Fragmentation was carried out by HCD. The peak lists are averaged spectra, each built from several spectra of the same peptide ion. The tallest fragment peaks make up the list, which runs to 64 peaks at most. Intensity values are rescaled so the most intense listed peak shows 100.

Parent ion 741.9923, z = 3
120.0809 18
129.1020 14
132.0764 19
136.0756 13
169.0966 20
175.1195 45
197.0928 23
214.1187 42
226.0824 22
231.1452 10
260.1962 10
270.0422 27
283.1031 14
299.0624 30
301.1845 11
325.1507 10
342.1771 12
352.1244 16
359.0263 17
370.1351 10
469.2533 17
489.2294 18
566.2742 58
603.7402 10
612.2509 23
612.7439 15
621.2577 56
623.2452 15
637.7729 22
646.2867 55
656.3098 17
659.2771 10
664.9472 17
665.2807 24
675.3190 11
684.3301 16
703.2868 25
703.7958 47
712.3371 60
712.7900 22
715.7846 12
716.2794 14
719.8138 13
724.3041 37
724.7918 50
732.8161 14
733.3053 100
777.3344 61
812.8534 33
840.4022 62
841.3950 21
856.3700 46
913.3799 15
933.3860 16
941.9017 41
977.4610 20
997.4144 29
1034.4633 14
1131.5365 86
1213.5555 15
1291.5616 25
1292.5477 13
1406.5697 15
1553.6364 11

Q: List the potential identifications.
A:
1. VNQGNSAFDC[Carbamidomethyl]PGHQGGEFFR [confident]

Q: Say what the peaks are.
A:
m/z 175.1195: y1
m/z 469.2533: y3
m/z 712.3371: y6
m/z 840.4022: y7
m/z 977.4610: y8
m/z 489.2294: y8^2
m/z 1034.4633: y9
m/z 1131.5365: y10
m/z 566.2742: y10^2
m/z 1291.5616: y11
m/z 646.2867: y11^2
m/z 1406.5697: y12
m/z 703.7958: y12^2
m/z 1553.6364: y13
m/z 777.3344: y13^2
m/z 812.8534: y14^2
m/z 856.3700: y15^2
m/z 913.3799: y16^2
m/z 941.9017: y17^2
m/z 214.1187: b2
m/z 342.1771: b3
m/z 637.7729: y11-NH3^2
m/z 997.4144: y18-NH3^2
m/z 197.0928: b2-NH3
m/z 325.1507: b3-NH3
m/z 120.0809: Imm-F
m/z 841.3950: y7+i
m/z 1292.5477: y11+i

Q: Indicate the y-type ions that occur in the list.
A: y1, y3, y6, y7, y8, y9, y10, y11, y12, y13, y14, y15, y16 and y17.

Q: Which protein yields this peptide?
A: Inducible ornithine decarboxylase (speF, P24169), residues 119 to 138.